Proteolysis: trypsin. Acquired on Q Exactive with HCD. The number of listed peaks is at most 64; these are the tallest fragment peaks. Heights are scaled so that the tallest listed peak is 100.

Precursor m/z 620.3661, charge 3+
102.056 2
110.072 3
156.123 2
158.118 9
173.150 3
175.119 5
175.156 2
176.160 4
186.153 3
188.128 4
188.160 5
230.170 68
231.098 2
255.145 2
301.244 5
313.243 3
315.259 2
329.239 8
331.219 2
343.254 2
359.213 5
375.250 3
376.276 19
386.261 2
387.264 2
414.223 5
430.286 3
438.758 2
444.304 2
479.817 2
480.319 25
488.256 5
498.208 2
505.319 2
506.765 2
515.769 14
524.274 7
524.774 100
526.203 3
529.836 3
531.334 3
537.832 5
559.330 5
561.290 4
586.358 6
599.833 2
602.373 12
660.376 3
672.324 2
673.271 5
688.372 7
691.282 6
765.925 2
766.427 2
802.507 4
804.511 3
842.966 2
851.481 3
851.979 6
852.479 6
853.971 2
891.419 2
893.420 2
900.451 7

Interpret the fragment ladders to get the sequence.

The precursor, m/z 620.3661 with charge state 3+, has neutral mass 1858.076 Da.

y ions read from the C-terminal end; the starting point is water plus a proton (19.018):
y1 376.276: +357.258 = K(+229.16)
y2 505.319: +129.043 = E
y3 602.373: +97.054 = P
End of the y ladder to MH+: 1256.71 = a gap, not read here

b ladder (N-terminus first), start = proton (1.007):
b1 329.239: +328.232 = V with the terminal +229.16
b2 430.286: +101.047 = T
b3 559.330: +129.044 = E
b4 688.372: +129.042 = E
b6 900.451: +212.079 = a gap consistent with D + P

From b 900.451, y 602.373 and the neutral mass: 357.27 = K(+229.16)

Combined: [TMT6plex]-VTEE<gap 212.079>K[TMT6plex]PEK[TMT6plex]. These steps give only the mass of each gap.

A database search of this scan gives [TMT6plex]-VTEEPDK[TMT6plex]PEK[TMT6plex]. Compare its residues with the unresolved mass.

PD accounts for the 212.079 gap (calc. 212.080).
Its calculated mass is 1858.066 Da, and the precursor gives 1858.076.

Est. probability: 0.99
Explained peaks:
102.056 → imm E
230.170 → whole tag
301.244 → a1
329.239 → b1
376.276 → y1
430.286 → b2
480.319 → y4^2
505.319 → y2
531.334 → a3
537.832 → y5^2
559.330 → b3
586.358 → y6^2
602.373 → y3
660.376 → a4
688.372 → b4
765.925 → y9^2
766.427 → y9^2+i
900.451 → b6